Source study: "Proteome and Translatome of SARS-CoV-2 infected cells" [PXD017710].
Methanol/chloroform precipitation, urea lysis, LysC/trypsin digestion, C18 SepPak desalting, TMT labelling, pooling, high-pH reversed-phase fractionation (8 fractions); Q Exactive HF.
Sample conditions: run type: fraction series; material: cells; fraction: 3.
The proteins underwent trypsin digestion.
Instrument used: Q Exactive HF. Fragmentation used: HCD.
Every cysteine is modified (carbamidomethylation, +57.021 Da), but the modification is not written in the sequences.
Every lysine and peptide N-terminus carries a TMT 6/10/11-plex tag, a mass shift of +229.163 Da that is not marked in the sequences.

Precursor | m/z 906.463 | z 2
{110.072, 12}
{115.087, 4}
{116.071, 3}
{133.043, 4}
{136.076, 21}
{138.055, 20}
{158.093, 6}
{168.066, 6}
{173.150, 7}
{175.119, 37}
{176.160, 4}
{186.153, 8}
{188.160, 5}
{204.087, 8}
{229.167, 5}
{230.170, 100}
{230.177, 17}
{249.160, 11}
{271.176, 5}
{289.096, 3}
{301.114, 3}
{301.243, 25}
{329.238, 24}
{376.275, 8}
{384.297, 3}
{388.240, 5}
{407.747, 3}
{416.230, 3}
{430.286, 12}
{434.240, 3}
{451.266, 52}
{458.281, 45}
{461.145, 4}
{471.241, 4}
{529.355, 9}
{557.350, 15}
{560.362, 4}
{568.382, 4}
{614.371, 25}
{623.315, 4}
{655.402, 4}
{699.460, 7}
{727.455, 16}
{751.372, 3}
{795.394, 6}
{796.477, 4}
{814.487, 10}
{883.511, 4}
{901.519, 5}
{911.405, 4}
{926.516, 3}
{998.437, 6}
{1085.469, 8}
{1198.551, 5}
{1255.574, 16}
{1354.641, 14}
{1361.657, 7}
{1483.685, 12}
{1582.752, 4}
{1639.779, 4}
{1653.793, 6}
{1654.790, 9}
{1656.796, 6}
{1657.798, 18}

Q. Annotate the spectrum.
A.
ion	m/z
y1+ +R	175.119
y3+ +YI	451.266
y5+ +GD	623.315
y6+ +Q	751.372
y7+ +C	911.405
y8+ +S	998.437
y9+ +S	1085.469
y10+ +L	1198.551
y11+ +G	1255.574
y12+ +V	1354.641
y13+ +E	1483.685
b1+ +V	329.238
b2+ +E	458.281
b3+ +V	557.350
b4+ +G	614.371
b5+ +L	727.455
b6+ +S	814.487
b7+ +S	901.519
b11+	1361.657
y1-NH3+	158.093
y2-NH3+	271.176
y3-NH3+	434.240
b6-H2O+	796.477
b7-H2O+	883.511
a1+	301.243
a2+	430.286
a3+	529.355
a5+	699.460
int(CQ)	289.096
int(QGD)	301.114
int(CQGD)	461.145
Imm-C(cam)	133.043
Imm-Y	136.076
intact tag	230.170

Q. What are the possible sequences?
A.
1. VEVGLSSCQGDYIR [secure]